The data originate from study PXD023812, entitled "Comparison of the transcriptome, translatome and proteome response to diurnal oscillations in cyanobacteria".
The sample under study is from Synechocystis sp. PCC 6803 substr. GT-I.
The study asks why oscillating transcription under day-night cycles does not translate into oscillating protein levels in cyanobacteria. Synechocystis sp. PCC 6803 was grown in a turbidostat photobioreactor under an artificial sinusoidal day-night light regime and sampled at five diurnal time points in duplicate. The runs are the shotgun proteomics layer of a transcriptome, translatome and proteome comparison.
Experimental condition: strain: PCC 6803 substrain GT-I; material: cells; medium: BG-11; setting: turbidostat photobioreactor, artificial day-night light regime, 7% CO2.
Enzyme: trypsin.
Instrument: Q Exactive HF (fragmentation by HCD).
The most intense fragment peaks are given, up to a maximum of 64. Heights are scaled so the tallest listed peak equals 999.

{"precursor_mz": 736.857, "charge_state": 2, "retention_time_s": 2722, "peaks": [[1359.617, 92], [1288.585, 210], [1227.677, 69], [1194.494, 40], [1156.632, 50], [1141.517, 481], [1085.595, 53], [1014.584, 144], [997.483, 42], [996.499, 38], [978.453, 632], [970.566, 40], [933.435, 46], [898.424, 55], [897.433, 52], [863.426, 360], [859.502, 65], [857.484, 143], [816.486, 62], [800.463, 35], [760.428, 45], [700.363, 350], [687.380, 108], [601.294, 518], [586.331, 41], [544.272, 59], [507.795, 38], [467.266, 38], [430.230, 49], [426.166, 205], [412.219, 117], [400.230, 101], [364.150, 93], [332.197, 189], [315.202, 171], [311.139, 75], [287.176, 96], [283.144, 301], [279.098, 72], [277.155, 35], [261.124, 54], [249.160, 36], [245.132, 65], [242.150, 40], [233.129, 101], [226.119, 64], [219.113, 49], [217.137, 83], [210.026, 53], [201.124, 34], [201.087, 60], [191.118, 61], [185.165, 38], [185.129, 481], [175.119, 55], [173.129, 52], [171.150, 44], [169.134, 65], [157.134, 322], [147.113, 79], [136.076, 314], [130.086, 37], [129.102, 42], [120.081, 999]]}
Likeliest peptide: LAFYDYVGNS[Formyl]PAK (0.90)
Modifications: formylation on S10
Formula: C69H97N15O21
Share of listed intensity explained: 73%
Cleavages seen: 11 of 12
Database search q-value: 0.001
Species: Synechocystis sp.
Observed mass: 1471.699 Da
Order not shown by the fragments: P11-A12
Matched peaks:
147.113 y1 +K
315.202 y3 +PA
430.230 y4 +S[Formyl]
544.272 y5 +N
601.294 y6 +G
700.363 y7 +V
863.426 y8 +Y
978.453 y9 +D
1141.517 y10 +Y
1288.585 y11 +F
1359.617 y12 +A
185.129 b2 +LA
332.197 b3 +F
129.102 y1-H2O
130.086 y1-NH3
201.124 y2-NH3
412.219 y4-H2O
157.134 a2
191.118 int(AF-CO)
219.113 int(AF)
279.098 int(YD)
283.144 int(FY-CO)
311.139 int(FY)
426.166 int(FYD)
120.081 immonium F
136.076 immonium Y